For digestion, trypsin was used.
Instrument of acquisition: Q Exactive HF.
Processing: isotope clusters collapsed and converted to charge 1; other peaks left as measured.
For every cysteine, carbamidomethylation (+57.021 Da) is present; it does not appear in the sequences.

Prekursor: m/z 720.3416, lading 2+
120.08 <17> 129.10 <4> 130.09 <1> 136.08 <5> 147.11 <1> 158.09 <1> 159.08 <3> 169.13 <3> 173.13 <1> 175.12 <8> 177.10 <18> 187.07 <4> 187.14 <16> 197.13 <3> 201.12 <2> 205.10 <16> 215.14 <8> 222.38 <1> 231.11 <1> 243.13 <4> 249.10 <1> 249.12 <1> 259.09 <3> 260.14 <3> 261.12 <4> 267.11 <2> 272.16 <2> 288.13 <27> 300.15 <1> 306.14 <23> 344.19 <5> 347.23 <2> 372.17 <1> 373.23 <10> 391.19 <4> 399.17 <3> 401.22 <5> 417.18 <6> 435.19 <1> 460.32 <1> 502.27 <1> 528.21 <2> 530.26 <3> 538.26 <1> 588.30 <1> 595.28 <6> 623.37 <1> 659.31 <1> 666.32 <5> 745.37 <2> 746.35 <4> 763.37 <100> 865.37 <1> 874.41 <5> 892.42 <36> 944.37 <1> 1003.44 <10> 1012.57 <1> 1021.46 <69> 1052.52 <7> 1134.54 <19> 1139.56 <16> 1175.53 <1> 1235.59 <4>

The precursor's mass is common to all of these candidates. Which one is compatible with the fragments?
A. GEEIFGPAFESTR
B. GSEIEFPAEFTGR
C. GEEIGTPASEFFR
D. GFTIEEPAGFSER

Answer D: GFTIEEPAGFSER. Matched fragment ions of the b and y series: 2 for A, 1 for B, 2 for C and 12 for D.

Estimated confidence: 0.99
Matched peaks: immonium F at 120.08; y1-NH3 at 158.09; y1 at 175.12; a2 at 177.10; internal TI-CO at 187.14; internal TI-H2O at 197.13; b2 at 205.10; internal TI at 215.14; internal FT-H2O at 231.11; internal IE at 243.13; internal FT at 249.12; internal EE at 259.09; b3-H2O at 288.13; b3 at 306.14; y3 at 391.19; b4-H2O at 401.22; b5-H2O at 530.26; y4 at 538.26; y5 at 595.28; b6-H2O at 659.31; y6 at 666.32; y7-H2O at 745.37; y7-NH3 at 746.35; y7 at 763.37; y8-H2O at 874.41; y8 at 892.42; y9-H2O at 1003.44; y9 at 1021.46; y10 at 1134.54; y11 at 1235.59